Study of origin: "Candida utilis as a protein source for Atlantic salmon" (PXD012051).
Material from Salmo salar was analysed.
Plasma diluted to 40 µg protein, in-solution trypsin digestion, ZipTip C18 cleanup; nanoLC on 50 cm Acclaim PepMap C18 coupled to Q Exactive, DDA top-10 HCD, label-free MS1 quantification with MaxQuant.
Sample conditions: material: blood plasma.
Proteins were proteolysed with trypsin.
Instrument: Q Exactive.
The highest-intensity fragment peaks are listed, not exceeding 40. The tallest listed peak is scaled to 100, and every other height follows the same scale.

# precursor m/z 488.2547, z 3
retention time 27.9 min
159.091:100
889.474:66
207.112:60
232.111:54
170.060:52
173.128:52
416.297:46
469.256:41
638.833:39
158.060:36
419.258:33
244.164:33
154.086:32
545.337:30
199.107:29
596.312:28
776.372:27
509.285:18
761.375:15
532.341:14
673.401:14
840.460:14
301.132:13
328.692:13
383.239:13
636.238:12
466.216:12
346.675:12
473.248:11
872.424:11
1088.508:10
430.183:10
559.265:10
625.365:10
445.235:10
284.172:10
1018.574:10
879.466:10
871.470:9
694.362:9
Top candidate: WC[Carbamidomethyl]VKSEQELRK
Assignment confidence: firm, 99%
Monoisotopic mass: 1461.7398 Da
Mass error: +1.7 ppm
Share of listed intensity explained: 34%
Bonds covered: 6 of 10
Measured neutral mass: 1461.742 Da
Order taken from the database: C2-V3, S5-E6, L9-K11
Explained peaks: {"Imm-W": 159.091, "y5-NH3++": 328.692, "y3": 416.297, "y7++": 445.235, "y8++": 509.285, "y4": 545.337, "y10++": 638.833, "y5": 673.401, "y7-H2O": 871.470, "y7": 889.474}